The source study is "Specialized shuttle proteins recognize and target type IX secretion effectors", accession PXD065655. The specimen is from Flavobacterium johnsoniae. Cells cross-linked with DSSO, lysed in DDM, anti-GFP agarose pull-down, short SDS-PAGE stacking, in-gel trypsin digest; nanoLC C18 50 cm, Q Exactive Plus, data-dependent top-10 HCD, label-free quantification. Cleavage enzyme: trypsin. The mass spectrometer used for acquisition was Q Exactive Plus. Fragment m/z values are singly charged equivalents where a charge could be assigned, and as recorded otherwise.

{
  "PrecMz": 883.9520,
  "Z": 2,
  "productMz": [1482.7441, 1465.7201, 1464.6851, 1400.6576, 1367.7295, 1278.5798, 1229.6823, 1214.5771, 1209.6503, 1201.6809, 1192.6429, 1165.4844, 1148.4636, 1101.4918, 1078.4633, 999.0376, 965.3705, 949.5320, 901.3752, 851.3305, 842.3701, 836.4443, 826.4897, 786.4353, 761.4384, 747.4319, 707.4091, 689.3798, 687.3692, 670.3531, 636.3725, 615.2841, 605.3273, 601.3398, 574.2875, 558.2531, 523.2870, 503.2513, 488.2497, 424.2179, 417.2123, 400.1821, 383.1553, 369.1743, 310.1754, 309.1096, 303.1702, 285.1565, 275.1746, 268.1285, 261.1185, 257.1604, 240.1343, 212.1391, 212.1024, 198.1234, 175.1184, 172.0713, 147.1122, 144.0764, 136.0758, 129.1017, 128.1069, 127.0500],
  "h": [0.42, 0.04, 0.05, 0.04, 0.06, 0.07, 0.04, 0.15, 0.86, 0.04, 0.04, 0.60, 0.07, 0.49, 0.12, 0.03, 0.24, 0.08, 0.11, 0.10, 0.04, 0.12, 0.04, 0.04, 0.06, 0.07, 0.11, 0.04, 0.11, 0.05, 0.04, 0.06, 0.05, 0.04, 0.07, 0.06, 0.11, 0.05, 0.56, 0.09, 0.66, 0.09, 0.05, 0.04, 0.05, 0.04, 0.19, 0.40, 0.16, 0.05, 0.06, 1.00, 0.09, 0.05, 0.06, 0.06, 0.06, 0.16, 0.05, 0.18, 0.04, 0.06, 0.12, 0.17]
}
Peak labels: 257.1604 a2, 1209.6503 y10, 1482.7441 y13, 285.1565 b2, 144.0764 a1, 172.0713 b1, 836.4443 y7, 523.2870 y4, 687.3692 PYIEAL internal, 707.4091 y6, 424.2179 y3, 400.1821 b3, 949.5320 y8, 574.2875 PYIEA internal, 1367.7295 y12, 129.1017 y1-H2O, 558.2531 b5, 310.1754 y2, 503.2513 PYIE internal, 147.1122 y1, 268.1285 b2-NH3, 605.3273 y10^2, 383.1553 b3-NH3, 636.3725 y5, 1465.7201 y13-NH3, 136.0758 immonium Y
Candidates, best first:
1. (cam)-NIDGTPYIEALVNYK (60%)
Neutral mass: 1765.889 Da